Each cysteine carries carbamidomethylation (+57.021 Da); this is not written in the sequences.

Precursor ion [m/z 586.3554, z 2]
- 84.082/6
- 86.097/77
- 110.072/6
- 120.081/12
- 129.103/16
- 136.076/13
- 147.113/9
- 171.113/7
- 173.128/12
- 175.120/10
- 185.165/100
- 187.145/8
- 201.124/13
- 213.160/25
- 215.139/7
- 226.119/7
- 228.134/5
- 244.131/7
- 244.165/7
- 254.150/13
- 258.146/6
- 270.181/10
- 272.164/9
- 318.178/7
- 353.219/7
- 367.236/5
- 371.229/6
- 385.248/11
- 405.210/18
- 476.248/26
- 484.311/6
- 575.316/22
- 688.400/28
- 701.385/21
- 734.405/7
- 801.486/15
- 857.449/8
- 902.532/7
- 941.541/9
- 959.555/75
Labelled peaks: {"a2": 185.165, "Imm-L/I": 86.097, "y10": 959.555, "y7": 688.400, "y5": 476.248, "b2": 213.160, "y6": 575.316, "y4": 405.210, "y1-H2O": 129.103, "y8": 801.486, "IGTL internal": 385.248, "b3": 270.181, "y1": 147.113, "y10-H2O": 941.541, "TL-CO internal": 187.145, "TL internal": 215.139, "y3": 318.178, "b4-H2O": 353.219, "IG internal": 171.113, "y9": 902.532, "y2-NH3": 244.131, "Imm-K-NH3": 84.082, "b5": 484.311, "VAS internal": 258.146, "b4": 371.229}
Top hit: VIGTLLVASGNK 0.99
Theoretical neutral mass: 1170.6972 Da | Precursor mass error: -0.8 ppm | Matched intensity: 77% | Source protein: TATA-binding protein interacting (TIP20) domain-containing protein (SMACR_07972, A0A8S8ZMD9)

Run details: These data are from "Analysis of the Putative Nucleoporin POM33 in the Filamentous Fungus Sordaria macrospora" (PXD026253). Sample source (organism): Sordaria macrospora. The sample: material: mycelium; medium: biomalt maize medium (BMM), liquid; time: 3 days growth; extract: anti-TagRFP-T pulldown, in-gel tryptic digest. Proteins were digested with trypsin. Spectra were acquired on Q Exactive HF. Fragment peaks have been charge-reduced to 1+ wherever their charge could be determined.